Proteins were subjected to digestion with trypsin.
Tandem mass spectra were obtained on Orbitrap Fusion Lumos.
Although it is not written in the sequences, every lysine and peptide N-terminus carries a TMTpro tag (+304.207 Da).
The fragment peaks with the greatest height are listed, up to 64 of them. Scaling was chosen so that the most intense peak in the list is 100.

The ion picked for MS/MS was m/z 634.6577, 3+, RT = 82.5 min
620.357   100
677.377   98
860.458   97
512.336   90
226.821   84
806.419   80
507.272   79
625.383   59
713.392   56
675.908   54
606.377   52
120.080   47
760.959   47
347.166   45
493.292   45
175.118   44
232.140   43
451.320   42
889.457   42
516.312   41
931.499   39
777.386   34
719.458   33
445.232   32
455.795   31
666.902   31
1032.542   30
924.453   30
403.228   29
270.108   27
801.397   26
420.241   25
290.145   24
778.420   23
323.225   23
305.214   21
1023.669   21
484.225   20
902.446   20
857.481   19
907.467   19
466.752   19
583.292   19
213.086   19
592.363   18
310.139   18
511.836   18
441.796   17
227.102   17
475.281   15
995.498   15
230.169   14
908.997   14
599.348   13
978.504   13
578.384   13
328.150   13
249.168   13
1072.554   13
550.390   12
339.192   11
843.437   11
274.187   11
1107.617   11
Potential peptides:
  DSLGETAFNM(ox)LLDR | 99%
Modified residues: oxidation on M10 | Formula: C75[13C]7H133N19[15N]2O28S | Precursor mass error: -0.7 ppm | Intensity explained: 48% | Precursor neutral mass: 1900.951 Da | Order not shown by the fragments: N9-M10
What each peak is: 175.118 y1 +R, 290.145 y2 +D, 403.228 y3 +L, 516.312 y4 +L, 777.386 y6 +NM(ox), 924.453 y7 +F, 995.498 y8 +A, 420.241 b1 +D, 507.272 b2 +S, 620.357 b3 +L, 677.377 b4 +G, 806.419 b5 +E, 907.467 b6 +T, 978.504 b7 +A, 599.348 y5-CH4SO, 713.392 y6-CH4SO, 860.458 y7-CH4SO, 931.499 y8-CH4SO, 1032.542 y9-CH4SO, 889.457 b6-H2O, 592.363 a3, 778.420 a5, 120.080 immonium F, 305.214 intact tag